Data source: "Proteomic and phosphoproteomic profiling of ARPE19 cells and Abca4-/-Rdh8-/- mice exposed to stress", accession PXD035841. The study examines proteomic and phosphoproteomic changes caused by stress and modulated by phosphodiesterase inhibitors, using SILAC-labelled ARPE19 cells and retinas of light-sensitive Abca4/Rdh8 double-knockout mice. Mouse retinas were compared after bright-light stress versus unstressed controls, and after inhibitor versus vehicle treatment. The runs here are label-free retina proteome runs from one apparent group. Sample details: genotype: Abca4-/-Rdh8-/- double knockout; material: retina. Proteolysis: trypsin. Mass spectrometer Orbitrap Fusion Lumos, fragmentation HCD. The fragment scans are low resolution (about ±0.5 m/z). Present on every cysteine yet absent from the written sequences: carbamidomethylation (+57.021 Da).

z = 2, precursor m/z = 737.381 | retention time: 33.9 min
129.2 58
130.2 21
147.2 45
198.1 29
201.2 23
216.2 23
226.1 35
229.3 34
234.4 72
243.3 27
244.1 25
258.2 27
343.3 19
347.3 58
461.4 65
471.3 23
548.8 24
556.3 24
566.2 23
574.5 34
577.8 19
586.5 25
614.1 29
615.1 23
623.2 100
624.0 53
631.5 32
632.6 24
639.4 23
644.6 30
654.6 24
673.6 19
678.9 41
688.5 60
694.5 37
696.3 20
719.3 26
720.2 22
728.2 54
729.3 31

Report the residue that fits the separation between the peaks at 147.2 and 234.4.
The spacing of 87.2 matches serine (S), whose residue mass is 87.0.

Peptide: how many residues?
A total of 13 residues.

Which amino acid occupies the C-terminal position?
Lysine [K].

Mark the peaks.
y2 234.4, y4 461.4, y3 347.3, y1-H2O 129.2, parent-H2O^2+ 728.2, y1 147.2, b2 229.3, y5 574.5, b5 586.5, y2-H2O 216.2, b4 471.3, a2 201.2, b3 343.3

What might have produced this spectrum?
VENKDDQALNLSK - very strong, 99%

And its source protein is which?
Trafficking regulator of GLUT4 1 (Trarg1, Q8C838, Mus musculus), residues 30 to 42.